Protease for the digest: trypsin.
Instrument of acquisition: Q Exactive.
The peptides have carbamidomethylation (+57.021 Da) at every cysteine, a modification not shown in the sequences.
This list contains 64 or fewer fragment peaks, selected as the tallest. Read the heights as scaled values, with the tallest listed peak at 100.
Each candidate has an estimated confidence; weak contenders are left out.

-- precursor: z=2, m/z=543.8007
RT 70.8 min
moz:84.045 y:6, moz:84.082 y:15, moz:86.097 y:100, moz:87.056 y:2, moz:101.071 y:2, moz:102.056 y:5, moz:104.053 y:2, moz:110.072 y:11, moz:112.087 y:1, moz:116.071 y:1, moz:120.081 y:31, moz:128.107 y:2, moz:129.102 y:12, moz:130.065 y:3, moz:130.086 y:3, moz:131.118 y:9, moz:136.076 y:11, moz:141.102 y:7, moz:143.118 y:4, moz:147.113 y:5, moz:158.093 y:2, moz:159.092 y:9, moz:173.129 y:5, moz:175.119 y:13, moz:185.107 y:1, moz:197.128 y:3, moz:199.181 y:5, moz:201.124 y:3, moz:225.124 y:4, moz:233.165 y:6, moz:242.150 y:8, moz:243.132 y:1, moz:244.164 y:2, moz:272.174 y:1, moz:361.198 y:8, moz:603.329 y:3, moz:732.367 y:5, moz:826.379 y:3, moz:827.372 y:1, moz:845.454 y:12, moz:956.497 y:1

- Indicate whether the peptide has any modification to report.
  Negative.

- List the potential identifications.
  IQIELEWR
Probability correct: 99%

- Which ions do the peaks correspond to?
  Imm-E-H2O (84.045) | Imm-L/I (86.097) | Imm-Q (101.071) | Imm-E (102.056) | Imm-R-NH3 (112.087) | y1-NH3 (158.093) | Imm-W (159.092) | y1 (175.119) | b2-NH3 (225.124) | b2 (242.150) | int IE (243.132) | y2 (361.198) | y4 (603.329) | y5 (732.367) | y6 (845.454)

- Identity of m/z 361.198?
  The peak at m/z 361.198 is the ion y2, which here means the last 2 residues (WR), charge 1+.

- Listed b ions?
  b2.

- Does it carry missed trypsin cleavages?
  None.

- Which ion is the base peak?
  Peak m/z 86.097 -> Imm-L/I: the immonium ion of leucine or isoleucine.